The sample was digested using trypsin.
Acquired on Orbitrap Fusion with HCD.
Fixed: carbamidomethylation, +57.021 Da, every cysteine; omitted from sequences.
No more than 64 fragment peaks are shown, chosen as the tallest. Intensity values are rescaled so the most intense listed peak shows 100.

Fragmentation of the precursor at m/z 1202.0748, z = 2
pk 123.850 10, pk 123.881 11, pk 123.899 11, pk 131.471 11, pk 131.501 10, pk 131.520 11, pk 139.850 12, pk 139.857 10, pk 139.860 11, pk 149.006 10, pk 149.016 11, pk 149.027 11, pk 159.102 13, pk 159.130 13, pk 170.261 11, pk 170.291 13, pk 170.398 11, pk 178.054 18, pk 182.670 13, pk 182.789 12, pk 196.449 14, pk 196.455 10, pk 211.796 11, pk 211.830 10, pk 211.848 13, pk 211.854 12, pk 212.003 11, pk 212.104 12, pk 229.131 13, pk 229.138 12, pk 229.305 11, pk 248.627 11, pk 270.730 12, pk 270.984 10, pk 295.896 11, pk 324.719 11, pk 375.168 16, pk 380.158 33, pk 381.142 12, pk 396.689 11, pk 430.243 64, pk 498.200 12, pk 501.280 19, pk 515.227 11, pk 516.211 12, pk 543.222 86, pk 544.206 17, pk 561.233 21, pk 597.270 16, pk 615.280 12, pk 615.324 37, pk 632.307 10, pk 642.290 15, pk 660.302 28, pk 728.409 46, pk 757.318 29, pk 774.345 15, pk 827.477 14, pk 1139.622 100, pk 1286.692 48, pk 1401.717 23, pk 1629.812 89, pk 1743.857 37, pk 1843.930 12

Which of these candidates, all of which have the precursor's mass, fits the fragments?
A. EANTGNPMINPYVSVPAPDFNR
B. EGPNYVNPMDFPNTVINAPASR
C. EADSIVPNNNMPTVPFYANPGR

B, namely EGPNYVNPMDFPNTVINAPASR.

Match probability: 99%
Ion assignments:
430.243  y4
501.280  y5
615.324  y6
728.409  y7
827.477  y8
1139.622  y11
1286.692  y12
1401.717  y13
1629.812  y15
1743.857  y16
561.233  b5
660.302  b6
774.345  b7
380.158  b4-H2O
381.142  b4-NH3
543.222  b5-H2O
544.206  b5-NH3
642.290  b6-H2O
757.318  b7-NH3
632.307  a6
212.104  internal PN
375.168  internal PNY